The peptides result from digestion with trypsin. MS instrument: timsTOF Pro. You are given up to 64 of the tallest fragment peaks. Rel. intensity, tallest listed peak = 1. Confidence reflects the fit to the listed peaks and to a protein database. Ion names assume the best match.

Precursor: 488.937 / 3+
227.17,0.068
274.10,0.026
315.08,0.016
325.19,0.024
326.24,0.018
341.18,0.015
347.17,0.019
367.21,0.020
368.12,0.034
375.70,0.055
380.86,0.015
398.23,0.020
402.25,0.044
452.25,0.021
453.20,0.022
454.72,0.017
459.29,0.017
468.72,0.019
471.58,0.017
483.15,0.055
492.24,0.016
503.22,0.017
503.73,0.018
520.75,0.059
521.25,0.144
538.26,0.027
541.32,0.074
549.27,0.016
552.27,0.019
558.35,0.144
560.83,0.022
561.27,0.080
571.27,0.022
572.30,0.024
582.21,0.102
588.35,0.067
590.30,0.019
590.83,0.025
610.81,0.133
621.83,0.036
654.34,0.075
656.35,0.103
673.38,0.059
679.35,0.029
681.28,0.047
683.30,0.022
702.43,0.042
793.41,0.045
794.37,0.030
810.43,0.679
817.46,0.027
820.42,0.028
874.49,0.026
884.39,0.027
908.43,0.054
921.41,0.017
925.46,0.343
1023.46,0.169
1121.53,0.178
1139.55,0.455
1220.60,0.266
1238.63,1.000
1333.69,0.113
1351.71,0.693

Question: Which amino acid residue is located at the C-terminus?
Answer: Arginine (R).

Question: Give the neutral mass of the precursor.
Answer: Neutral mass: 1463.789 Da; formula: (m/z − 1.00728) × 3.

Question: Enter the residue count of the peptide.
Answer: A total of 12 residues.

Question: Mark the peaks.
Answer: 227.17 (b2), 326.24 (b3), 368.12 (int DDH), 454.72 (y7-NH3 2+), 483.15 (int DDHD), 520.75 (y8 2+), 541.32 (y4-NH3), 558.35 (y4), 561.27 (y9-H2O 2+), 610.81 (y10-H2O 2+), 656.35 (y5-NH3), 673.38 (y5), 793.41 (y6-NH3), 810.43 (y6), 908.43 (y7-NH3), 925.46 (y7), 1023.46 (y8-NH3), 1121.53 (y9-H2O), 1139.55 (y9), 1220.60 (y10-H2O), 1238.63 (y10), 1333.69 (y11-H2O), 1351.71 (y11)

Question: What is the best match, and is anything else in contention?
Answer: ILVVDDHDINRR (99%)